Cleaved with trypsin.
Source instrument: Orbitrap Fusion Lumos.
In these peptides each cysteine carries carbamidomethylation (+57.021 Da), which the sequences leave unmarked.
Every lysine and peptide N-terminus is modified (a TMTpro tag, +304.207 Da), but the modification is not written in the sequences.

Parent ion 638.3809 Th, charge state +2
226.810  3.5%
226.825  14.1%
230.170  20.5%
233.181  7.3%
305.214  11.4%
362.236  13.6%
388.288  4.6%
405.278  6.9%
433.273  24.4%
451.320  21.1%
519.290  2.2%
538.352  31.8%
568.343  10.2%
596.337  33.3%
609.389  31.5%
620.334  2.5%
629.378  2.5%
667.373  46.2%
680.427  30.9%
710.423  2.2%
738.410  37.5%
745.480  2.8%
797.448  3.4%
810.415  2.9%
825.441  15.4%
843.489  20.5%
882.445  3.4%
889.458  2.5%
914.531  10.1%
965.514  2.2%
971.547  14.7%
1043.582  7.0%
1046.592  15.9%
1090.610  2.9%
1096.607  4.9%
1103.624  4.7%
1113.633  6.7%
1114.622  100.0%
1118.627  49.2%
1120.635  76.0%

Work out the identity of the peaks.
451.320 is y1 +K; 538.352 is y2 +S; 609.389 is y3 +A; 680.427 is y4 +A; 843.489 is y5 +Y; 914.531 is y6 +A; 362.236 is b1 +G; 433.273 is b2 +A; 596.337 is b3 +Y; 667.373 is b4 +A; 738.410 is b5 +A; 825.441 is b6 +S; 405.278 is a2; 568.343 is a3; 797.448 is a6; 629.378 is prec-H2O(2+); 305.214 is tag ion

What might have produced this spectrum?
GAYAASK (prob. 0.99)

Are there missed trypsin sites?
The peptide contains none.

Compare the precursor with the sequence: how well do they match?
Referenced to the computed m/z of 638.3813, the error is -0.6 ppm.

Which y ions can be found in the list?
y1, y2, y3, y4, y5 and y6.